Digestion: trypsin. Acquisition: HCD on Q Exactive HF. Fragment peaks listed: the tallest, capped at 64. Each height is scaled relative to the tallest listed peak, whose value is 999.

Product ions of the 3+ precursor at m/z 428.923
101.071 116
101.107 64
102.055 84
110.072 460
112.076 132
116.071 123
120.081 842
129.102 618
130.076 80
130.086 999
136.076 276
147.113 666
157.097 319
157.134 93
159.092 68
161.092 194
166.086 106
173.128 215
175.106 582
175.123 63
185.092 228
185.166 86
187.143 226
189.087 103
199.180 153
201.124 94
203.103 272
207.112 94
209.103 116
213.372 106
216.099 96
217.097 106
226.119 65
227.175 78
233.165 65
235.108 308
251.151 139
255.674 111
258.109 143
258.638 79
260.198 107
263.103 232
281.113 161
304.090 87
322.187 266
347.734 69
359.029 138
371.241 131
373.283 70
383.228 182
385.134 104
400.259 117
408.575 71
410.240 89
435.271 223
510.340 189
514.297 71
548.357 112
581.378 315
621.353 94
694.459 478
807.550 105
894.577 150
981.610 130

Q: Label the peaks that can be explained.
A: y1+ at 147.113 | y2+ at 260.198 | y3+ at 373.283 | y3++ at 187.143 | y4+ at 510.340 | y4++ at 255.674 | y5+ at 581.378 | y6+ at 694.459 | y6++ at 347.734 | y7+ at 807.550 | y8+ at 894.577 | y9+ at 981.610 | b2+ at 203.103 | y1-H2O+ at 129.102 | y1-NH3+ at 130.086 | b2-H2O+ at 185.092 | a2+ at 175.106 | int TS-CO at 161.092 | int SI-CO at 173.128 | int TS at 189.087 | int IL-CO at 199.180 | int SI at 201.124 | int AH at 209.103 | int IL at 227.175 | int HL at 251.151 | int LAH at 322.187 | int ILAH at 435.271 | immonium K at 101.107 | immonium H at 110.072

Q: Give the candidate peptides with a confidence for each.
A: TTTSSILAHLLK [99%]

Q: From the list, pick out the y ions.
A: y1, y2, y3, y4, y5, y6, y7, y8 and y9.